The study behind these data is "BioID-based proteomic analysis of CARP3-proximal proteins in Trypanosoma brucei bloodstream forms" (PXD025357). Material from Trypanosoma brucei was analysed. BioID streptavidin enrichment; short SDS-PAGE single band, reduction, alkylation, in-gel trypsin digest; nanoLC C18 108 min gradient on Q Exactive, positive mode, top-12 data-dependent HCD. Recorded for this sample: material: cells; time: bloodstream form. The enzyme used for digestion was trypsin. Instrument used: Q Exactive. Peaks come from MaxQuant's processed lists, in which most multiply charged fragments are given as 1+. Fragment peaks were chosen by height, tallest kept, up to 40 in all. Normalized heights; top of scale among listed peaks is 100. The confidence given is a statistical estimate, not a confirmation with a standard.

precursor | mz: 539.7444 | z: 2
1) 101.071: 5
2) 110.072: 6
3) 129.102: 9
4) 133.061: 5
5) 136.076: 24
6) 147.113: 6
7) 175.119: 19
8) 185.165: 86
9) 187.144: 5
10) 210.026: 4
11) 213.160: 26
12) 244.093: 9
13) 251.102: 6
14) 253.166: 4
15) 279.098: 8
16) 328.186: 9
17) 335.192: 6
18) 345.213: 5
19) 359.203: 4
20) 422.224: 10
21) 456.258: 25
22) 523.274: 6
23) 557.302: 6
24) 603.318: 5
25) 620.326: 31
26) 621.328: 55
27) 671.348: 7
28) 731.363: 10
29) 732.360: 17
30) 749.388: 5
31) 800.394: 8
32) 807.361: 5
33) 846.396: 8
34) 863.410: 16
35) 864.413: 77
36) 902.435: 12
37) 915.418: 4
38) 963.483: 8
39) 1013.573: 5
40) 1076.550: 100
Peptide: YDENTPPSR (0.99)
Molecular formula: C45H67N13O18; Error: +1.4 ppm; Matched intensity: 17%; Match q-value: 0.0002
Assignments: 136.076 (imm. Y), 175.119 (y1), 251.102 (a2), 279.098 (b2), 359.203 (y3), 456.258 (y4), 557.302 (y5), 671.348 (y6), 800.394 (y7), 915.418 (y8)